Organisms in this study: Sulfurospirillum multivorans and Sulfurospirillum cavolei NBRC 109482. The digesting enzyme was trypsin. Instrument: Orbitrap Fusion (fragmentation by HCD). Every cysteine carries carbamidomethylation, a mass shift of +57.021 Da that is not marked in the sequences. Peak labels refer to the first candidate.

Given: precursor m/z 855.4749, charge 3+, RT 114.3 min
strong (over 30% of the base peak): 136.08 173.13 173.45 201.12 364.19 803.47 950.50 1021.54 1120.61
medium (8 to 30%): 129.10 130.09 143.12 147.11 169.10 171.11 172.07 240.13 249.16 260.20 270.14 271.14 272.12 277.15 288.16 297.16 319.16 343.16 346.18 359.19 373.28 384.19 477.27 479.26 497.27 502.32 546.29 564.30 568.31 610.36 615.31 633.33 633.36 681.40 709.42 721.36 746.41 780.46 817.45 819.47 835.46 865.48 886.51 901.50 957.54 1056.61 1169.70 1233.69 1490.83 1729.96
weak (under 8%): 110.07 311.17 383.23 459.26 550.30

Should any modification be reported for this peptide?
Yes. Modification entry: oxidation on M18.

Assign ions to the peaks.
147.11: y_1
260.20: y_2
373.28: y_3
502.32: y_4
633.36: y_5
803.47: y_7
950.50: y_8
1021.54: y_9
1120.61: y_10
1233.69: y_11
1490.83: y_14
1729.96: y_17
865.48: y_17 2+
957.54: y_19 2+
201.12: b_2
364.19: b_3
477.27: b_4
564.30: b_5
835.46: b_8
129.10: y_1-H2O
130.09: y_1-NH3
886.51: y_8-CH4SO
1056.61: y_10-CH4SO
1169.70: y_11-CH4SO
346.18: b_3-H2O
459.26: b_4-H2O
546.29: b_5-H2O
633.33: b_6-H2O
746.41: b_7-H2O
817.45: b_8-H2O
173.13: a_2
143.12: int. VA-CO
169.10: int. AP
171.11: int. VA
240.13: int. APA
249.16: int. LY-CO
270.14: int. ISS-H2O
277.15: int. LY
288.16: int. ISS
297.16: int. PAAG
311.17: int. APAA
359.19: int. SSLA
384.19: int. PAAGS
497.27: int. PAAGSL
136.08: Imm-Y

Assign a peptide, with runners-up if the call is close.
SLYISSLAPAAGSLIVAM(ox)GIMELLK (prob. 98%)

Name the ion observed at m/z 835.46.
The peak at m/z 835.46 belongs to b_8, i.e. the first 8 residues (SLYISSLA), charge 1+.